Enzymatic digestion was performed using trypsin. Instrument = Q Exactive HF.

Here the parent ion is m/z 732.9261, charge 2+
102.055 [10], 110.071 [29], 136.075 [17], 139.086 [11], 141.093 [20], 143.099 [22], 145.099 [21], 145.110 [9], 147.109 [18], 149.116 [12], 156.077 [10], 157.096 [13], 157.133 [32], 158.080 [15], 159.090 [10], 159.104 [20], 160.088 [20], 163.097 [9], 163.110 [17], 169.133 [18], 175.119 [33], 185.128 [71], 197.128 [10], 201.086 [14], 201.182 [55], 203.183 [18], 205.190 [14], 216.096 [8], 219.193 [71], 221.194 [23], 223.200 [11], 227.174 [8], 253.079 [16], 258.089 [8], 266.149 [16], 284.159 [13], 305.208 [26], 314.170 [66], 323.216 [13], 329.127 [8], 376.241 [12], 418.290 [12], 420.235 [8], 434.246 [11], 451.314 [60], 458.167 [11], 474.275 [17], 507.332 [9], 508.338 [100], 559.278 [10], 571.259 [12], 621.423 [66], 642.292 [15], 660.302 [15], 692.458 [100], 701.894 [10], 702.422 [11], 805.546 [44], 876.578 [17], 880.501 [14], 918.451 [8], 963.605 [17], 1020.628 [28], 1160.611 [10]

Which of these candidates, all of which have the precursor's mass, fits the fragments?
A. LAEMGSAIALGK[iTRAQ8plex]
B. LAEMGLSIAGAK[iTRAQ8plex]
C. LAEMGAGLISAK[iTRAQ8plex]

Option A, LAEMGSAIALGK[iTRAQ8plex]. Matching b and y ions: 11 for A, 5 for B and 5 for C.

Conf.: confident, 99%
Interpreted peaks:
y2 508.338
y4 692.458
b2 185.128
b3 314.170
y3 621.423
y1 451.314
y5 805.546
a2 157.133
y8 1020.628
y6 876.578
y7 963.605
b7 660.302
b7-H2O 642.292
internal-AE 201.086
b6-H2O 571.259
imm(E) 102.055
internal-GSA 216.096